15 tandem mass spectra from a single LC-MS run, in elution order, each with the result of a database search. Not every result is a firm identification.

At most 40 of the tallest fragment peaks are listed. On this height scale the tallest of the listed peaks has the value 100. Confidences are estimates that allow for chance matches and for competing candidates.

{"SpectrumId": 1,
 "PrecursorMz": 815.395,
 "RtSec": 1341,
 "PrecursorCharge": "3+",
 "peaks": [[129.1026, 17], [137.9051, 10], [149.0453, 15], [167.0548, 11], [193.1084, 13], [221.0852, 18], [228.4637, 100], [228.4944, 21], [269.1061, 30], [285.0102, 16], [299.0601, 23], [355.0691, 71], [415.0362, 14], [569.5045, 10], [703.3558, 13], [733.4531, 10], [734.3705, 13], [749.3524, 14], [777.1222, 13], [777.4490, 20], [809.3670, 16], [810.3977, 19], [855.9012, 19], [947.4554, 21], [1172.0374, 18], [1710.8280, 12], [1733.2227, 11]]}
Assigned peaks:
- 703.3558: y7
- 947.4554: y9 +ML
- 1710.8280: y16
- 855.9012: y16(2+)
- 269.1061: b2 +HM
- 734.3705: b6
- 749.3524: b13(2+)
Best match: HMVTHKPGTDQHQMLTQGAGNR
ID confidence: tentative

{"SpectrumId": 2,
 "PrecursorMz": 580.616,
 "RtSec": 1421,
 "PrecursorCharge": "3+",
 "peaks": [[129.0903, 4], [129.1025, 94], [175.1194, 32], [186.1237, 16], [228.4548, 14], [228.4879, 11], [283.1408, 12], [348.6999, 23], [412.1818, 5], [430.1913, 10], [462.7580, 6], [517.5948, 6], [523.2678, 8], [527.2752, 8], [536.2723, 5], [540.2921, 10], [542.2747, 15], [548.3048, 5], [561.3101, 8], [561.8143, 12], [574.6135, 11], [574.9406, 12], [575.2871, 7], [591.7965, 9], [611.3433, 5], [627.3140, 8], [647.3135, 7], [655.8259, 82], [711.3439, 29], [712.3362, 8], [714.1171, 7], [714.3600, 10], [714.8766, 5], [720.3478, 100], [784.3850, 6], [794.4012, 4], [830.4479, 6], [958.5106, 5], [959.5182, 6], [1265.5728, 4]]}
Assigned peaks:
- 175.1194: y1 +R
- 540.2921: y4 +HVE
- 348.6999: y5(2+) +R
- 462.7580: y7(2+) +ID
- 527.2752: y8(2+) +E
- 591.7965: y9(2+) +E
- 627.3140: y10(2+) +A
- 655.8259: y11(2+) +G
- 720.3478: y12(2+) +E
- 784.3850: y13(2+) +K
- 542.2747: y14(3+) +G
- 430.1913: b4
- 523.2678: y4-NH3
- 794.4012: y6-NH3
- 647.3135: y11-NH3(2+)
- 711.3439: y12-H2O(2+)
- 283.1408: b3-H2O
- 412.1818: b4-H2O
- 574.6135: p-H2O(3+)
- 574.9406: p-NH3(3+)
- 186.1237: int. GK
Best match: DGKEGAEEIDRHVER
ID confidence: firm
PTMs: none
Explained intensity: 65%

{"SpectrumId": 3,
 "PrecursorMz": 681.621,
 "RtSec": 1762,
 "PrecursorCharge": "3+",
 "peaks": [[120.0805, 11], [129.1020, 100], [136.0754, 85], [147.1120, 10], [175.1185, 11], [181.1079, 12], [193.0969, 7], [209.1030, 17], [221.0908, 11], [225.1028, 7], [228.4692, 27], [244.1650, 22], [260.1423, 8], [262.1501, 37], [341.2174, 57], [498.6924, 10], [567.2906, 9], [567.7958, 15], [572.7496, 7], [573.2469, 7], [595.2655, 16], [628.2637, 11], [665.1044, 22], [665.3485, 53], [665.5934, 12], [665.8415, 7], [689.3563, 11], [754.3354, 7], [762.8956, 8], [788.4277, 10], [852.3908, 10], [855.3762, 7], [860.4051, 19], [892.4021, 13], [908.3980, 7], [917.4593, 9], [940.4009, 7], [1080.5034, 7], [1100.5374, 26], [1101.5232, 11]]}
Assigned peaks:
- 175.1185: y1 +R
- 855.3762: y7
- 572.7496: y10(2+) +STT
- 940.4009: y18(2+)
- 221.0908: b2 +YG
- 1080.5034: y10-CH4SO
- 628.2637: y11-NH3(2+)
- 908.3980: y18-CH4SO(2+)
- 193.0969: a2
- 120.0805: immonium F
- 136.0754: immonium Y
- 573.2469: y10(2+) M+1
Best match: YGDGGSSFQSTTGHCVHM(+15.99)R
ID confidence: good
PTMs: oxidation on M18
Explained intensity: 24%

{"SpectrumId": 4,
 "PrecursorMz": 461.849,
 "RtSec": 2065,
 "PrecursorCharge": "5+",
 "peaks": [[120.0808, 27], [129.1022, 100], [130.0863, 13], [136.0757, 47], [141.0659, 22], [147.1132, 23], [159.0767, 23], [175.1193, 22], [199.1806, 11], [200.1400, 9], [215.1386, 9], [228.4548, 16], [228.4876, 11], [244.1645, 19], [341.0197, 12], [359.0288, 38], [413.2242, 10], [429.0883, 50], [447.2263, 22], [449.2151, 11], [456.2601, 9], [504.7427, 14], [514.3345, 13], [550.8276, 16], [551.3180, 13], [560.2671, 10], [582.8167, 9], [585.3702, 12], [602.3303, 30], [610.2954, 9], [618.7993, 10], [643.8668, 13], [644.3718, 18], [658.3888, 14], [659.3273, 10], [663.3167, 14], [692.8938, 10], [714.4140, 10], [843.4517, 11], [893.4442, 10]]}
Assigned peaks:
- 147.1132: y1 +K
- 244.1645: y2 +P
- 514.3345: y5 +AAK
- 585.3702: y6 +A
- 714.4140: y7 +E
- 843.4517: y8 +E
- 618.7993: b12(2+)
- 129.1022: y1-H2O
- 130.0863: y1-NH3
- 413.2242: y8-H2O(2+)
- 610.2954: b12-NH3(2+)
- 159.0767: a2
Best match: GEGRPPEKPSSNLLEEAAAKPK
ID confidence: good
PTMs: none
Explained intensity: 34%

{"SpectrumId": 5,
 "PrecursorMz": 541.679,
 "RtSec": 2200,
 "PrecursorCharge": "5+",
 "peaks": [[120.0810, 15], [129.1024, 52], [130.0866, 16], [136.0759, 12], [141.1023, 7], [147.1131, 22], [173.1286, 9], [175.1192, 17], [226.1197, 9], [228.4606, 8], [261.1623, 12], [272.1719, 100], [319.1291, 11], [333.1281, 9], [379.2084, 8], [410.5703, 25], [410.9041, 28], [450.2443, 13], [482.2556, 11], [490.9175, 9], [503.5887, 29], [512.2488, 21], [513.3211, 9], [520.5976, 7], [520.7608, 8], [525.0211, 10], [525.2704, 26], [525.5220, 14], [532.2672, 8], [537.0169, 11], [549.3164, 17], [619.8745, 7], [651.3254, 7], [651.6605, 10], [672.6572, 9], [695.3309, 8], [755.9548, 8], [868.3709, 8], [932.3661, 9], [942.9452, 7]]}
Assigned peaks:
- 175.1192: y1 +R
- 272.1719: y2 +P
- 379.2084: b3 +LQH
- 450.2443: b4 +A
- 549.3164: b5 +V
Best match: LQHAVPADDGTTRSPSIDSIQKDPR
ID confidence: tentative

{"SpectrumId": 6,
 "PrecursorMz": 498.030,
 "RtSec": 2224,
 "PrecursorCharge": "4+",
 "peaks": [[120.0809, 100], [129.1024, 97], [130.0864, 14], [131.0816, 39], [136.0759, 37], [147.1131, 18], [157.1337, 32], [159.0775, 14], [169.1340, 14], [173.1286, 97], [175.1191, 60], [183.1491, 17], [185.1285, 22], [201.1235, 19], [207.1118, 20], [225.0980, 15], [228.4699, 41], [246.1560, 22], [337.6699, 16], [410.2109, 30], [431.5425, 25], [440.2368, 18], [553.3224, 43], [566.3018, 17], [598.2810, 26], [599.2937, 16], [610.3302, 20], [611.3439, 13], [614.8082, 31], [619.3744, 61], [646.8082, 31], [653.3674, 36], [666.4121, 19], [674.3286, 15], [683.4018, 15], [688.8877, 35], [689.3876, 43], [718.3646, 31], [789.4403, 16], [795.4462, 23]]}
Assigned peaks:
- 175.1191: y1 +R
- 619.3744: y12(2+)
- 683.4018: y13(2+) +Q
- 795.4462: y15(2+) +SH
- 159.0775: b2 +SA
- 131.0816: a2
Best match: SALQSHQPVARPVSVGLSR
ID confidence: good
PTMs: none
Explained intensity: 17%

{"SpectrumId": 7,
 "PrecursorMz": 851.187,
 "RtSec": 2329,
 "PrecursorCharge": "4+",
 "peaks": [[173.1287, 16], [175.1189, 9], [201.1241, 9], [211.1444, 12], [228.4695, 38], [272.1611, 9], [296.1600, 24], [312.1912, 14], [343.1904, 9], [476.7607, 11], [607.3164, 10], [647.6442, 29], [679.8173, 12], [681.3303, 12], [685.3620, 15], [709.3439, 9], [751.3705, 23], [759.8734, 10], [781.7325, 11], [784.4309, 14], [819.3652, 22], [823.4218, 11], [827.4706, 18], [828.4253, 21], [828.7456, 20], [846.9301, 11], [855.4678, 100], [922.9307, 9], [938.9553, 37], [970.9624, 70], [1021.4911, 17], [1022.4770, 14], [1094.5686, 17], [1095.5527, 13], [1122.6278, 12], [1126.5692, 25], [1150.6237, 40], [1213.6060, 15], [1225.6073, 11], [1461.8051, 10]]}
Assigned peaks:
- 175.1189: y1 +R
- 709.3439: y13(2+)
- 759.8734: y14(2+) +T
- 970.9624: y18(2+)
- 647.6442: y18(3+)
- 1021.4911: y19(2+) +T
- 681.3303: y19(3+)
- 1126.5692: y21(2+) +PL
- 751.3705: y21(3+)
- 1225.6073: y23(2+) +PT
- 685.3620: b6
- 343.1904: b6(2+)
- 784.4309: b7 +V
- 855.4678: b8 +A
- 476.7607: b9(2+) +P
- 1150.6237: b11 +PT
- 1461.8051: b14 +PLT
- 827.4706: a8
- 1122.6278: a11
- 846.9301: p-NH3(4+)
- 211.1444: int. PL
- 296.1600: int. PPT
- 312.1912: int. TPL
Best match: LRGTQEVAPPTPLTPTSHTANTSPRPVSGM(+15.99)ER
ID confidence: good
PTMs: oxidation on M30
Explained intensity: 64%

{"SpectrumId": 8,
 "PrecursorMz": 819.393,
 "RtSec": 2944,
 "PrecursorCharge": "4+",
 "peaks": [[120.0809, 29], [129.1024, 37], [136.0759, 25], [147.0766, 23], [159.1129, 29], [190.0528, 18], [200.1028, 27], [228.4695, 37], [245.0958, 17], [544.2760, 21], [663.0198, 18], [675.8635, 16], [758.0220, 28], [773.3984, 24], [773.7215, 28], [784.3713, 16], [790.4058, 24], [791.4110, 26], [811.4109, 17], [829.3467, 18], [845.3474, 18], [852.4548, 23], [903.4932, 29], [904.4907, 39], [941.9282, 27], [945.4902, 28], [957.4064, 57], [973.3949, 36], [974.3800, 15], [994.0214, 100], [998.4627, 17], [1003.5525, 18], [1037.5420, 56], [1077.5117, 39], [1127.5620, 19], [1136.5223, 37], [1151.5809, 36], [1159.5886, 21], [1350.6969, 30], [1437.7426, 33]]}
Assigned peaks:
- 852.4548: y16(2+)
- 945.4902: y18(2+) +GE
- 994.0214: y19(2+) +P
- 663.0198: y19(3+)
- 1037.5420: y20(2+) +S
- 1151.5809: y22(2+) +PM
- 190.0528: b1 +(+42.01)-M(+15.99)
- 845.3474: b7
- 973.3949: b8 +Q
- 129.1024: y1-H2O
- 136.0759: immonium Y
Best match: (+42.01)-M(+15.99)ESRDPAQPMSPGEATQSGARPADRYGLLK
ID confidence: tentative
Runners-up: (+42.01)-MESRDPAQPM(+15.99)SPGEATQSGARPADRYGLLK (speculative)

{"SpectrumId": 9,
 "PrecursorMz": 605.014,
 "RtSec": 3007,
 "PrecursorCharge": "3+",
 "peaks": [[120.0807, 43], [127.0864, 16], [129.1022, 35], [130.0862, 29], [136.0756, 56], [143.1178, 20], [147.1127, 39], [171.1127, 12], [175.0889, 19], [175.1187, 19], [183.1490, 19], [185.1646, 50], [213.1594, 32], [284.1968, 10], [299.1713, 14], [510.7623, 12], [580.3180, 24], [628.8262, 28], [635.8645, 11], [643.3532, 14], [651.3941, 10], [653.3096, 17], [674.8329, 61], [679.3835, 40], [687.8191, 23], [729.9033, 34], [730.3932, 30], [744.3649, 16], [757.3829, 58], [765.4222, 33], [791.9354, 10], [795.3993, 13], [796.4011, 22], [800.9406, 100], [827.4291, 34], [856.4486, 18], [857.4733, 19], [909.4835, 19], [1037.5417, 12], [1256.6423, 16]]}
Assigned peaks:
- 175.1187: y1 +R
- 635.8645: y12(2+)
- 679.3835: y13(2+) +S
- 729.9033: y14(2+) +T
- 765.4222: y15(2+) +A
- 800.9406: y16(2+) +A
- 213.1594: b2 +VL
- 284.1968: b3 +A
- 791.9354: y16-H2O(2+)
- 185.1646: a2
Best match: VLAATSTLSSGVNLPARR
ID confidence: good
PTMs: none
Explained intensity: 31%

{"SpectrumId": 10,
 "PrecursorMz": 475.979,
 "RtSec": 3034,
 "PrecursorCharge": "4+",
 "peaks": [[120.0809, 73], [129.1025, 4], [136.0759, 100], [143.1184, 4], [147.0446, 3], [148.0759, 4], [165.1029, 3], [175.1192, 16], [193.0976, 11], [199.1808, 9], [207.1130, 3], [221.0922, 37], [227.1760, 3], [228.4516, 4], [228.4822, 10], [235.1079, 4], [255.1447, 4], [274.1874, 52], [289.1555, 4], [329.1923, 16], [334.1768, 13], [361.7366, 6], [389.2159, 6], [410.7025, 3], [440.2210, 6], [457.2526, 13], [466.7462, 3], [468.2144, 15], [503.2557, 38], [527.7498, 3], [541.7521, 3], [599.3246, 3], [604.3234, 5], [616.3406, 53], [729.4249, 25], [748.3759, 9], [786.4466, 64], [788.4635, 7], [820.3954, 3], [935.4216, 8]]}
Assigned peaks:
- 175.1192: y1 +R
- 329.1923: y3 +GP
- 165.1029: y3(2+)
- 457.2526: y4 +Q
- 604.3234: y5 +F
- 748.3759: y7 +GS
- 820.3954: b7
- 410.7025: b7(2+)
- 935.4216: b8 +D
- 468.2144: b8(2+)
- 541.7521: b9(2+) +F
- 255.1447: y2-NH3
- 440.2210: y4-NH3
- 120.0809: immonium F
Best match: RKGTDDFDFAGSFQGPR
ID confidence: firm
PTMs: none
Explained intensity: 27%

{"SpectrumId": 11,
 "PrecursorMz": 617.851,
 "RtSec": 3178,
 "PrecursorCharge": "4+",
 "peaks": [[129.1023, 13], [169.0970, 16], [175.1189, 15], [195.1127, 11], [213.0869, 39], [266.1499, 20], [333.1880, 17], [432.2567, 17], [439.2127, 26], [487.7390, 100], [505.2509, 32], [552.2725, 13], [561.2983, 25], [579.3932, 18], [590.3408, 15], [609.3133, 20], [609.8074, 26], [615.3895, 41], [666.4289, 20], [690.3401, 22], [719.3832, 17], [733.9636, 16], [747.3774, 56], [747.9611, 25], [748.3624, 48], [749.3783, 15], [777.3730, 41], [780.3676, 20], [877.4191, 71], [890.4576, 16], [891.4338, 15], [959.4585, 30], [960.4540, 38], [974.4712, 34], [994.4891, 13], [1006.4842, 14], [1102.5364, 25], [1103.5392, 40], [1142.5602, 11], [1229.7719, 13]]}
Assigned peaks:
- 175.1189: y1 +R
- 780.3676: y7
- 877.4191: y8 +P
- 439.2127: y8(2+)
- 974.4712: y9 +P
- 487.7390: y9(2+)
- 1142.5602: y11 +PA
- 579.3932: b5
- 666.4289: b6 +S
- 1229.7719: b12
- 615.3895: b12(2+)
- 747.9611: b15(2+) +PPA
- 266.1499: int. APP
Best match: RIPVLSPKPAVAPPAPPSSSQLCR
ID confidence: good
PTMs: none
Explained intensity: 39%
Likely interfering peptide: RGYQLEPDLSEEVSAR (3+), giving y3 333.1880, y4 432.2567, b4 505.2509, y5 561.2983, y6 690.3401, b6 747.3774, y7 777.3730, y8 890.4576, b8 959.4585, y10 1102.5364

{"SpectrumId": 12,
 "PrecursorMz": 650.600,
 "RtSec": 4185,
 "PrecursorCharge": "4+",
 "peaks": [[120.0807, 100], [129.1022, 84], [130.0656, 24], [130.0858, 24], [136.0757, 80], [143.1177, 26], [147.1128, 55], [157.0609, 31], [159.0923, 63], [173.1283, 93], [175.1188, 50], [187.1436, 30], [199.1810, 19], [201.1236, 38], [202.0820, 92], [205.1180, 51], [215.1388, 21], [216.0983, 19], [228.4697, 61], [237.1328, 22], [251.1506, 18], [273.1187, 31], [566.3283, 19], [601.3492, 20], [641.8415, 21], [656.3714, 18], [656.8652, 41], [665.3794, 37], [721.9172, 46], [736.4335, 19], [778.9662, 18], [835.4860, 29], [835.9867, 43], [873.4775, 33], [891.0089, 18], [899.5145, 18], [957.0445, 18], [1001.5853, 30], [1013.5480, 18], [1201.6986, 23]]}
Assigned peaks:
- 175.1188: y1 +R
- 873.4775: y7
- 1001.5853: y8 +K
- 1201.6986: y10 +SL
- 601.3492: y10(2+)
- 665.3794: y11(2+) +Q
- 721.9172: y12(2+) +I
- 835.4860: y14(2+) +NL
- 899.5145: y15(2+) +Q
- 1013.5480: y17(2+) +NN
- 202.0820: b2 +SN
- 273.1187: b3 +A
- 656.3714: y11-H2O(2+)
- 656.8652: y11-NH3(2+)
- 891.0089: y15-NH3(2+)
- 835.9867: y14(2+) M+1
Best match: SNASLTNNQNLIQSLKEDLNKVR
ID confidence: firm
PTMs: none
Explained intensity: 36%

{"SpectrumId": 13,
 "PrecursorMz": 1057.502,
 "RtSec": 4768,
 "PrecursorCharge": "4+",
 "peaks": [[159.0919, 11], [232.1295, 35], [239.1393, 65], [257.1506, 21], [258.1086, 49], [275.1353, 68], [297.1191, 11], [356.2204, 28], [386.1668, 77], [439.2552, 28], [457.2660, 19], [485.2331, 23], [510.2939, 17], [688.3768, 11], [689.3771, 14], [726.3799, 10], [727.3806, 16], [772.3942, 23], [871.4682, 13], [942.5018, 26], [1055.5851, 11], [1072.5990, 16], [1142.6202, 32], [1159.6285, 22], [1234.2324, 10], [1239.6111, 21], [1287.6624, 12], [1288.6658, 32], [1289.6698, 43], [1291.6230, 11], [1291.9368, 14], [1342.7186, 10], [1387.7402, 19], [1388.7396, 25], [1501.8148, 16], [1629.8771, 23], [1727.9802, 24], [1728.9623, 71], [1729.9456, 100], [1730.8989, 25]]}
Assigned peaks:
- 772.3942: y7
- 871.4682: y8 +V
- 942.5018: y9 +A
- 1055.5851: y10 +I
- 1142.6202: y11 +S
- 1342.7186: y13 +SI
- 257.1506: b2 +(+42.01)-TL
- 356.2204: b3 +V
- 457.2660: b4 +T
- 159.0919: y3-H2O(2+)
- 727.3806: y14-NH3(2+)
- 239.1393: b2-H2O
- 439.2552: b4-H2O
- 510.2939: b5-H2O
Best match: (+42.01)-TLVTAGGAWTGPGCWHEVKDEESSSEQSISIAVSHVNTSK
ID confidence: tentative

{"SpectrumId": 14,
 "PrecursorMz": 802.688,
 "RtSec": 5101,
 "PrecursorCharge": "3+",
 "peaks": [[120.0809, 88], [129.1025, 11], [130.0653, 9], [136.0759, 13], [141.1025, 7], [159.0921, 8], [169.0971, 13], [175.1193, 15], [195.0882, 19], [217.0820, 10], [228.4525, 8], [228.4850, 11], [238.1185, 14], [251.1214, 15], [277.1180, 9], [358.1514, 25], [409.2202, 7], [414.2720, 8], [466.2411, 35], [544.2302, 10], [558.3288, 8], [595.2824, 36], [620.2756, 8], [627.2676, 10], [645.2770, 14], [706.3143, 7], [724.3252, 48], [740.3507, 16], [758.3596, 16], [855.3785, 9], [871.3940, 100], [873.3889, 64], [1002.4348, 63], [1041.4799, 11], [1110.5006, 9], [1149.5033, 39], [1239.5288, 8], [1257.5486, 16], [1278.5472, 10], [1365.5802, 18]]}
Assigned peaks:
- 175.1193: y1 +R
- 409.2202: y3 +SF
- 466.2411: y4 +G
- 595.2824: y5 +E
- 724.3252: y6 +E
- 871.3940: y7 +F
- 1002.4348: y8 +M
- 1149.5033: y9 +F
- 1278.5472: y10 +E
- 1365.5802: y11 +S
- 195.0882: b2 +GH
- 358.1514: b3 +Y
- 544.2302: b4 +W
- 645.2770: b5 +T
- 758.3596: b6 +I
- 873.3889: b7 +D
- 1041.4799: b9 +PA
- 1257.5486: b11 +SE
- 706.3143: y6-H2O
- 627.2676: b5-H2O
- 740.3507: b6-H2O
- 855.3785: b7-H2O
- 1110.5006: b10-H2O
- 620.2756: b11-H2O(2+)
- 141.1025: int. PA-CO
- 169.0971: int. PA
- 217.0820: int. SE
- 277.1180: int. EF
- 120.0809: immonium F
- 136.0759: immonium Y
- 159.0921: immonium W
Best match: GHYWTIDPASEFMFEEGSFR
ID confidence: firm
PTMs: none
Explained intensity: 89%

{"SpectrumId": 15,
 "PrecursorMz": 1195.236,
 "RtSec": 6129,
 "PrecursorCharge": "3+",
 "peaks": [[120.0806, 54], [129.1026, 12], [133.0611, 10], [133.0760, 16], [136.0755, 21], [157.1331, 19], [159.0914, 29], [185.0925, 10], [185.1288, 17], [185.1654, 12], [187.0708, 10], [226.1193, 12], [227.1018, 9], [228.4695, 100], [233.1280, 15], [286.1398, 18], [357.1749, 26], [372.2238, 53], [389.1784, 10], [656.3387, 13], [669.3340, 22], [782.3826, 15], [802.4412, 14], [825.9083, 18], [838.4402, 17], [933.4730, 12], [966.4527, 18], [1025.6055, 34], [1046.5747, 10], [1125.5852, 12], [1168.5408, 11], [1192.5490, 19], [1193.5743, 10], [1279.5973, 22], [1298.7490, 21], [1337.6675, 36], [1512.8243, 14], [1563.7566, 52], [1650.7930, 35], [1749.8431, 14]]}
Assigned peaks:
- 372.2238: y3 +PQK
- 838.4402: y7
- 1125.5852: y10 +TSV
- 1337.6675: y12 +PD
- 669.3340: y12(2+)
- 1563.7566: y14 +PE
- 782.3826: y14(2+)
- 1650.7930: y15 +S
- 825.9083: y15(2+)
- 1749.8431: y16 +V
- 185.1288: b2 +AL
- 357.1749: b4 +GD
- 656.3387: b6 +LW
- 1168.5408: b10
- 129.1026: y1-H2O
- 157.1331: a2
- 185.0925: int. SP
- 187.0708: int. GE
- 226.1193: int. PQ
- 227.1018: int. PE
- 286.1398: int. LGD
- 120.0806: immonium F
- 136.0755: immonium Y
- 159.0914: immonium W
Best match: ALGDLWSYDFFSGEFVVSPEPDTSVHTLDPQK
ID confidence: good
PTMs: none
Explained intensity: 61%

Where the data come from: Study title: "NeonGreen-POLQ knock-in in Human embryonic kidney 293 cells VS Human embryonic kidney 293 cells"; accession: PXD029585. Species: Homo sapiens. Experimental condition: strain: HEK-293T; material: nuclear extract; extract: mNeonGreen-Trap immunoprecipitation. The protein sample was treated with trypsin for digestion. Acquisition details: instrument Orbitrap Exploris 480, fragmentation HCD.